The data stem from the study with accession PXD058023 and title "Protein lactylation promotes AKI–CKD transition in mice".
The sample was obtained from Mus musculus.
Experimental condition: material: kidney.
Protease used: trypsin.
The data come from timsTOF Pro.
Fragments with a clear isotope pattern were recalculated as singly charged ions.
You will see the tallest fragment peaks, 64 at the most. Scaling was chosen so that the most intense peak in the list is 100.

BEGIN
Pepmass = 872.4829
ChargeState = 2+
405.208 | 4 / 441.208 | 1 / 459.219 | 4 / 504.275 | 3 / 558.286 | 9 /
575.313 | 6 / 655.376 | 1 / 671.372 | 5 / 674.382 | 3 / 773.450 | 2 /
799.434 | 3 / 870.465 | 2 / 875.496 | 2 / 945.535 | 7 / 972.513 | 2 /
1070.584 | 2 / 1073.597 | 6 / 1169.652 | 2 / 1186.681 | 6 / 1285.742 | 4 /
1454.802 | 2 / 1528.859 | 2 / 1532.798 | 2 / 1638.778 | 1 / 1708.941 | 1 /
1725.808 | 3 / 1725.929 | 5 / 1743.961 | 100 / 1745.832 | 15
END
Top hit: SQGK(+58.01)VLQATVVAVGSGGK (confidence 0.75) or none of these (confidence 0.25)
Precursor neutral mass: 1742.951 Da
Peak annotations:
  405.208 y5
  441.208 b4-18
  459.219 b4
  504.275 y6
  558.286 b5
  575.313 y7
  671.372 b6
  674.382 y8
  773.450 y9
  799.434 b7
  870.465 b8
  945.535 y11
  1070.584 b10
  1073.597 y12
  1169.652 b11
  1186.681 y13
  1285.742 y14
  1528.859 y16
  1743.961 prec